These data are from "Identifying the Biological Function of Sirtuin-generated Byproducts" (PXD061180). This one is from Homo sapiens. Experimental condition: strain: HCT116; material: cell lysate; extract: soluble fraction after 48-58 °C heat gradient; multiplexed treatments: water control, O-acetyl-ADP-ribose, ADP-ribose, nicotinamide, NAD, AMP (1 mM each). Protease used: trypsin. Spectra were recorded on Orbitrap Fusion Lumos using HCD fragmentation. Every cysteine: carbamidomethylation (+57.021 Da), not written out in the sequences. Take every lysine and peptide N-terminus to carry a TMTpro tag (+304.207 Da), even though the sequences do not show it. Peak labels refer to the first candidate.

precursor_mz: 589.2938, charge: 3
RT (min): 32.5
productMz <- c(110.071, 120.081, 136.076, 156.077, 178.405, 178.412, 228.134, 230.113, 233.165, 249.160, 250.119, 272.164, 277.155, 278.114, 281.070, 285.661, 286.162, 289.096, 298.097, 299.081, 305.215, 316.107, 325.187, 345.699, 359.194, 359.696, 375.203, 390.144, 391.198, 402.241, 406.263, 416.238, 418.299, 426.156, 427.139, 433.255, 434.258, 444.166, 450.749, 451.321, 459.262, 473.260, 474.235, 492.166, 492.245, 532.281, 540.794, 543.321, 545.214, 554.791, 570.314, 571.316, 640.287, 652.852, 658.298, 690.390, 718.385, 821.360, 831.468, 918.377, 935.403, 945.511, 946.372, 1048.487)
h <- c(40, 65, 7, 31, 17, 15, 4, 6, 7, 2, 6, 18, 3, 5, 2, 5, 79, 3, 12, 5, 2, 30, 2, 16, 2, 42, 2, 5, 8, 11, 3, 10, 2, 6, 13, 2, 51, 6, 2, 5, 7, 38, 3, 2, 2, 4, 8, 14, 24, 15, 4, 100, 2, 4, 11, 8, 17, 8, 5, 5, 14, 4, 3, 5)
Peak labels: {"110.071": "Imm-H", "120.081": "Imm-F", "136.076": "Imm-Y", "156.077": "y1", "228.134": "internal-IN", "230.113": "internal-TQ", "250.119": "internal-NY-CO", "277.155": "b2-H2O++", "278.114": "internal-NY", "286.162": "b2++", "289.096": "internal-QC", "298.097": "y2-H2O", "305.215": "cleaved tag", "316.107": "y2", "359.696": "b3++", "375.203": "internal-FIN", "390.144": "internal-TQC", "391.198": "internal-INY", "406.263": "a1", "416.238": "b4++", "426.156": "y3-H2O", "427.139": "y3-NH3", "434.258": "b1", "444.166": "y3", "473.260": "b5++", "492.245": "internal-NYLT", "543.321": "a2", "545.214": "y4", "554.791": "b6++", "571.316": "b2", "640.287": "y5-H2O", "652.852": "b8-H2O++", "658.298": "y5", "690.390": "a3", "718.385": "b3", "821.360": "y6", "831.468": "b4", "918.377": "y7-NH3", "935.403": "y7", "945.511": "b5", "1048.487": "y8"}
Peptide: EHFINYLTQCH
Probability: 99%
Other possibilities: nothing close
Molecular formula: C73[13C]7H117N19[15N]2O22S
Error: +1.0 ppm
Share of listed intensity explained: 83%
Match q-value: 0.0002
Precursor neutral mass: 1764.860 Da
Order taken from the database: none